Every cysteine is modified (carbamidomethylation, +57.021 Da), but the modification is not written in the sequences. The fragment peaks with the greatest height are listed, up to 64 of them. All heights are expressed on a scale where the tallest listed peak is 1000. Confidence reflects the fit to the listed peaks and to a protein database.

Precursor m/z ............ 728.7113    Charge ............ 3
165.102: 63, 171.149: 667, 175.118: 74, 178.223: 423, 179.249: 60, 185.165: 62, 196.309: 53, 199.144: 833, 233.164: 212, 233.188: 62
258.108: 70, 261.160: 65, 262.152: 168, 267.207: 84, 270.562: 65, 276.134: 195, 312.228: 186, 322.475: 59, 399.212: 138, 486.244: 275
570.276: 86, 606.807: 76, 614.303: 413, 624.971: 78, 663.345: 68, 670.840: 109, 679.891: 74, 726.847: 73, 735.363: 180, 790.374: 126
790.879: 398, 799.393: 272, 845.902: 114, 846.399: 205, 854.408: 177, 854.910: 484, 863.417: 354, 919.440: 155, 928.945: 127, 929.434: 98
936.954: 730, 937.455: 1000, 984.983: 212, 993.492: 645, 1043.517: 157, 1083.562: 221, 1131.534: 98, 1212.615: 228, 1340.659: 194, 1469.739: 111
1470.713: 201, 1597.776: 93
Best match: VVIFQQEQENK[+114.0429]IQSHSR
Reliability: near certain
PTMs: a diglycine remnant of ubiquitin on K11; Chemical formula: C93H150N30O31; Share of listed intensity explained: 79%; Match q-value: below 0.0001; Protein: Serine/threonine-protein phosphatase 2A 55 kDa regulatory subunit B alpha isoform (PPP2R2A, P63151); Protein's organism: Homo sapiens; Neutral mass: 2183.112 Da; Residues the ladder does not order: N10-I12
What each peak is: y14++ 13C (937.455), b2 (199.144), y14++ (936.954), a2 (171.149), y15++ (993.492), y13-NH3++ (854.910), y5 (614.303), y12-NH3++ (790.879), y13++ (863.417), y4 (486.244), y12++ (799.393), y9 (1212.615), y8 (1083.562), int IF-CO (233.164), y15-NH3++ (984.983), int FQ (276.134), y10 (1340.659), b3 (312.228), y11++ (735.363), y13-H2O++ (854.408), y2 (262.152), y3 (399.212), y12-H2O++ (790.374), y10++ (670.840), y12 (1597.776), y14+++ (624.971), y9++ (606.807), y1 (175.118), y11-NH3++ (726.847), int QE (258.108), int IF (261.160)

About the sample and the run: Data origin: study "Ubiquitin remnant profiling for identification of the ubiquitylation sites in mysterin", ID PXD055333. Origin (species): Homo sapiens. enzyme=trypsin. How were the spectra acquired? On Orbitrap Fusion Lumos, using HCD.